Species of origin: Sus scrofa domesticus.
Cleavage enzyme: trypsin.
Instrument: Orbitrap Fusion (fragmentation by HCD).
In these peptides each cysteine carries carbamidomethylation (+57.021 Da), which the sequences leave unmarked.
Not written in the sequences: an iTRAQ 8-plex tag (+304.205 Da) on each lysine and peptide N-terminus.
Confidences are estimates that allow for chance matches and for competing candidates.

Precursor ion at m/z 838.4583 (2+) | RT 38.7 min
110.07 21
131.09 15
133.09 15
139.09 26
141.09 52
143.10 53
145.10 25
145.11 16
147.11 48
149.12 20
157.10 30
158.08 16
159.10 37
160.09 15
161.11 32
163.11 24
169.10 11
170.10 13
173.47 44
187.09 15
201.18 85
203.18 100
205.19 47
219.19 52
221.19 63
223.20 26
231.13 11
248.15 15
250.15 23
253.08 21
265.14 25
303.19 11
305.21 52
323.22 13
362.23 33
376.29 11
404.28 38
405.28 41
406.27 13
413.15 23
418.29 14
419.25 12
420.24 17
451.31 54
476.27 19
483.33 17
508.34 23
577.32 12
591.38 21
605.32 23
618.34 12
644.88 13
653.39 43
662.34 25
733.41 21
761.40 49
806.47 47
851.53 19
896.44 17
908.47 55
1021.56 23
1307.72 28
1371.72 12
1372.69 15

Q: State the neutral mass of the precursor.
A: Evaluating 2 × (m/z − 1.00728) gives 1674.902 Da.

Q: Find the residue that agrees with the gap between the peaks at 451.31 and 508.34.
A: The two peaks differ by 57.03; this matches glycine (G), residue mass 57.02.

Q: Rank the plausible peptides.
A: GNEGVFIM[Oxidation]GK, high

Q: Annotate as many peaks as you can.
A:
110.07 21 unknown
131.09 15 unknown
133.09 15 unknown
139.09 26 unknown
141.09 52 unknown
143.10 53 unknown
145.10 25 unknown
145.11 16 unknown
147.11 48 unknown
149.12 20 unknown
157.10 30 unknown
158.08 16 unknown
159.10 37 unknown
160.09 15 unknown
161.11 32 unknown
163.11 24 unknown
169.10 11 unknown
170.10 13 unknown
173.47 44 unknown
187.09 15 unknown
201.18 85 unknown
203.18 100 unknown
205.19 47 unknown
219.19 52 unknown
221.19 63 unknown
223.20 26 unknown
231.13 11 unknown
248.15 15 unknown
250.15 23 unknown
253.08 21 unknown
265.14 25 unknown
303.19 11 unknown
305.21 52 tag ion
323.22 13 unknown
362.23 33 b1
376.29 11 unknown
404.28 38 unknown
405.28 41 unknown
406.27 13 unknown
413.15 23 unknown
418.29 14 unknown
419.25 12 unknown
420.24 17 unknown
451.31 54 y1
476.27 19 b2
483.33 17 unknown
508.34 23 y2
577.32 12 a3
591.38 21 unknown
605.32 23 b3
618.34 12 unknown
644.88 13 unknown
653.39 43 unknown
662.34 25 b4
733.41 21 a5
761.40 49 b5
806.47 47 prec-CH4SO^2
851.53 19 unknown
896.44 17 unknown
908.47 55 b6
1021.56 23 b7
1307.72 28 unknown
1371.72 12 unknown
1372.69 15 unknown

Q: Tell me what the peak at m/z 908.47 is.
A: m/z 908.47 is due to b6, that is, the first 6 residues (GNEGVF), charge 1+.

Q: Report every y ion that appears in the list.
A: y1 and y2.